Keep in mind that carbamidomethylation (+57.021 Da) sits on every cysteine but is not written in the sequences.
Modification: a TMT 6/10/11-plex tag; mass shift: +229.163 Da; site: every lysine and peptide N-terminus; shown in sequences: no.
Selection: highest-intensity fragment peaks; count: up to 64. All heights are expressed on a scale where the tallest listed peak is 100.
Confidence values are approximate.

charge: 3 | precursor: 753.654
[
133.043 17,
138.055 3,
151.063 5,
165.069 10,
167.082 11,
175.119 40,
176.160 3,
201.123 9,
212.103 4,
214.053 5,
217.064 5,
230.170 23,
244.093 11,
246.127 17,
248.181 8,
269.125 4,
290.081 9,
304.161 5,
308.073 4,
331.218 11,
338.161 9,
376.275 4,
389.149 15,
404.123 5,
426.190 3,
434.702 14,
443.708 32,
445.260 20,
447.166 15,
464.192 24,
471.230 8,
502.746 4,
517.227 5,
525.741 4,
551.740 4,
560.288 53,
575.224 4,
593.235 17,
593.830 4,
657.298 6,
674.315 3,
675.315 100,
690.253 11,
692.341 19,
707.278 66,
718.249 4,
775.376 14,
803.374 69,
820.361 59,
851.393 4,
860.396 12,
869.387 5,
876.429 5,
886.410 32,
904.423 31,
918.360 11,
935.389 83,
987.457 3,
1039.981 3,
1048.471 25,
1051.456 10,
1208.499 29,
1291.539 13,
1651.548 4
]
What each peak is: 675.315 = b4 | 935.389 = y7 | 803.374 = b5 | 707.278 = y5 | 820.361 = y6 | 560.288 = b3 | 175.119 = y1 | 886.410 = b6-18 | 904.423 = b6 | 1208.499 = y9 | 1048.471 = y8 | 464.192 = y3 | 230.170 = whole tag | 445.260 = b2 | 133.043 = C(cam) immonium | 593.235 = y4 | 447.166 = y3-17 | 389.149 = internal CLD | 775.376 = a5 | 1291.539 = y10-64 | 244.093 = internal DQ | 918.360 = y7-17 | 690.253 = y5-17 | 331.218 = b1 | 1051.456 = b7 | 290.081 = internal EC | 657.298 = b4-18 | 304.161 = y2 | 876.429 = a6 | 404.123 = internal NEC | 308.073 = internal M(ox)C | 575.224 = y4-18 | 987.457 = b7-64
Peptide: TNDDQTM(ox)CLDINECER
Confidence: 99%
Modified residues: oxidation on M7; Molecular formula: C84[13C]4H144N25[15N]O37S3; Backbone bonds with an ion: 15 of 15; Protein match: Fibrillin-1 (FBN1, P35555); Measured neutral mass: 2257.940 Da; Stretches of unproven order: none

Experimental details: Source species: Homo sapiens. Recorded for this sample: material: lung tissue; clinical group: never-smoker lung adenocarcinoma without EGFR or ALK alteration; extract: tryptic peptides, high-pH reversed-phase fraction, global proteome; fraction: 20. Protein cleavage by trypsin. How were the spectra acquired? On Q Exactive, using HCD.